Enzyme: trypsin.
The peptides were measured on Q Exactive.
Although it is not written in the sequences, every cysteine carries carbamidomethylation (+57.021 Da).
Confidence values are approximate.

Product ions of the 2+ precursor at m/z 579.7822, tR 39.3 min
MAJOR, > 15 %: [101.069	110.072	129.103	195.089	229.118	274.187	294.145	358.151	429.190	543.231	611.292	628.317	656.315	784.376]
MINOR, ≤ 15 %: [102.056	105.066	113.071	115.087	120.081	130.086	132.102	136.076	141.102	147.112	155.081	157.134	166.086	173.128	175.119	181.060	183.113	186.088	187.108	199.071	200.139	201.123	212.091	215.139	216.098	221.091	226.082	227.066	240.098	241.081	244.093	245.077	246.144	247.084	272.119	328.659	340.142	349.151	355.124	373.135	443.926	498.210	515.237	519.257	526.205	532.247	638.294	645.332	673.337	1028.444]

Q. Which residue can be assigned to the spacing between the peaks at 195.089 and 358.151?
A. Gap of 163.062 observed, consistent with residue mass 163.063 for tyrosine (Y).

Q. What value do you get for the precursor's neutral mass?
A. By the relation M = (m/z − 1.00728) × 2, M is 1157.550 Da.

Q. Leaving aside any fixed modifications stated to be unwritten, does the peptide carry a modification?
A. No, none to report.

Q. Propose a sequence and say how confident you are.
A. HGYANIQENI [99%]

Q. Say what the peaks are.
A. imm(E) (102.056) | imm(H) (110.072) | y1 (132.102) | imm(Y) (136.076) | internal AN (186.088) | b2 (195.089) | internal EN-CO (216.098) | internal GY (221.091) | internal EN-H2O (226.082) | y2-NH3 (229.118) | internal EN (244.093) | y2 (246.144) | b5^2 (272.119) | b6^2 (328.659) | b3-H2O (340.142) | internal YAN (349.151) | b3 (358.151) | b4 (429.190) | a5 (515.237) | b5-NH3 (526.205) | b5 (543.231) | a6 (628.317) | b6 (656.315) | b7 (784.376)

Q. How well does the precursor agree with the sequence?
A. The computed m/z is 579.7805; the error is therefore +2.9 ppm.

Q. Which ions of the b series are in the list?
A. b2, b3, b4, b5, b6 and b7.